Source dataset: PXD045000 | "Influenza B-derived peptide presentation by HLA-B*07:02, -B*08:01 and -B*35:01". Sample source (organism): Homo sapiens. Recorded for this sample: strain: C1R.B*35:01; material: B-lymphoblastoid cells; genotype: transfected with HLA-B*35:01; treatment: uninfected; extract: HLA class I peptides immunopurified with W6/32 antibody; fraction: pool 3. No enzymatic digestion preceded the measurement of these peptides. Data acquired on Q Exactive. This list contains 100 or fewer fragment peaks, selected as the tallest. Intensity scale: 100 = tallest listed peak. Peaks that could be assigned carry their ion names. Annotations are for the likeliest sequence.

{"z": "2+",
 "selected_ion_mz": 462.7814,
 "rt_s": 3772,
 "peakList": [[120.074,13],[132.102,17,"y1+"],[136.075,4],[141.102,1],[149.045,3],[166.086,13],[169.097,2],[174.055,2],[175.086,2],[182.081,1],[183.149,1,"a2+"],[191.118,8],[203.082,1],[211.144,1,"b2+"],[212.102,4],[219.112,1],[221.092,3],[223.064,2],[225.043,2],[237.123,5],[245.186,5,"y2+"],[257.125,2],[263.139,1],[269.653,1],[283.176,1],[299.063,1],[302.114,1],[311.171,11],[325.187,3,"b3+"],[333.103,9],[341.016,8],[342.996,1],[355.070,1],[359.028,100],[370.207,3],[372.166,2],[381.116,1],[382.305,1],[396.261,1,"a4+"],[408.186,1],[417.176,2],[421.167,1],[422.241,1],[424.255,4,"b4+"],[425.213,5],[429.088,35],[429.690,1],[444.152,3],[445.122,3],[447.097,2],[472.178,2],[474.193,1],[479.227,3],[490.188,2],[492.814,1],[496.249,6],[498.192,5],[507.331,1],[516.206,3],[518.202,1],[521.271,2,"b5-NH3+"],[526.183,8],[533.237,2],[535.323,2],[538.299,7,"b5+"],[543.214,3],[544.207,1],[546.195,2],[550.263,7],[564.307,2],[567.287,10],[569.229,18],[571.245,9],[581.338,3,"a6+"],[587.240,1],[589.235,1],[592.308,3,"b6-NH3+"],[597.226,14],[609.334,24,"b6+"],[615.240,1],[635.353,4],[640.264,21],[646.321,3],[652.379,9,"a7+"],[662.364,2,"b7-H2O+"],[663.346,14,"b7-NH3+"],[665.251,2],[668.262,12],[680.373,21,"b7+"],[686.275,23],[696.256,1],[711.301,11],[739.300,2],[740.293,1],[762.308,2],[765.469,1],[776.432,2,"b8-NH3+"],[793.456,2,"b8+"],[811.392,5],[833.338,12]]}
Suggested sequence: LPNVNAAIL
Reliability: 0.99
Elemental formula: C42H73N11O12
Calculated monoisotopic mass: 923.5440 Da
Matched intensity: 20%
Backbone bonds with an ion: 7 of 8
Protein: S-phase kinase-associated protein 1 (SKP1, P63208)
Observed mass: 923.548 Da
Order not shown by the fragments: L1-P2